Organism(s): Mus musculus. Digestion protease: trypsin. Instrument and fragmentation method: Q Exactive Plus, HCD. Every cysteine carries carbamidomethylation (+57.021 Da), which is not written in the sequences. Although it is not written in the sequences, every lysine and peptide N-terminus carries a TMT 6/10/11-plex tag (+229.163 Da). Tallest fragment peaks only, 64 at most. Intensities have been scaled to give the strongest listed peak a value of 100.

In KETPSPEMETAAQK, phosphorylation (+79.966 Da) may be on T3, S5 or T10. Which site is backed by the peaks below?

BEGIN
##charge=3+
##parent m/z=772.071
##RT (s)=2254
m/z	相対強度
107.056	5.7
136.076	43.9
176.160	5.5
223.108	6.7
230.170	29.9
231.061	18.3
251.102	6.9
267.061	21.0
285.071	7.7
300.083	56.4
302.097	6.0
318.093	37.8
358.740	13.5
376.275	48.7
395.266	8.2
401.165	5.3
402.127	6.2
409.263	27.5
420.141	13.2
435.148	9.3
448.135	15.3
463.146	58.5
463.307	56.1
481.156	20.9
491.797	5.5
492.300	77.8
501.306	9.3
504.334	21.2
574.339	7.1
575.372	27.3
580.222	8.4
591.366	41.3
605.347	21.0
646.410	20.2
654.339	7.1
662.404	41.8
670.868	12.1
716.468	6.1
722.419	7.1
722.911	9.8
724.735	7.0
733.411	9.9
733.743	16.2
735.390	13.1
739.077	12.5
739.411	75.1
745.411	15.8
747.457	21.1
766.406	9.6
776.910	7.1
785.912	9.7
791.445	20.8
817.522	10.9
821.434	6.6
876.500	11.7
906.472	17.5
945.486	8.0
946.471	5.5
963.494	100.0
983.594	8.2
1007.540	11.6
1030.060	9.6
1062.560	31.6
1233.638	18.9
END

The modification must be on S5, not on T3, to fit b3++ at 409.263 and b3+ at 817.522. Supporting ion data: y5+ at 747.457, y6+ at 876.500 and y9+ at 1233.638. Fit: S5, not T10. Assigned site S5: KETPS(+79.97)PEMETAAQK.

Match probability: 99%
Identified fragments: intact tag 230.170, b2++ 358.740, y1+ 376.275, b3++ 409.263, b5-H3PO4++ 492.300, y2+ 504.334, y3+ 575.372, b7-H3PO4++ 605.347, y4+ 646.410, b7++ 654.339, b8-H3PO4++ 670.868, b2+ 716.468, b9-H3PO4++ 735.390, precursor-H3PO4+++ 739.411, y5+ 747.457, b10-H3PO4++ 785.912, b3+ 817.522, b11-H3PO4++ 821.434, y6+ 876.500, b5-H3PO4+ 983.594, y7+ 1007.540, y9+ 1233.638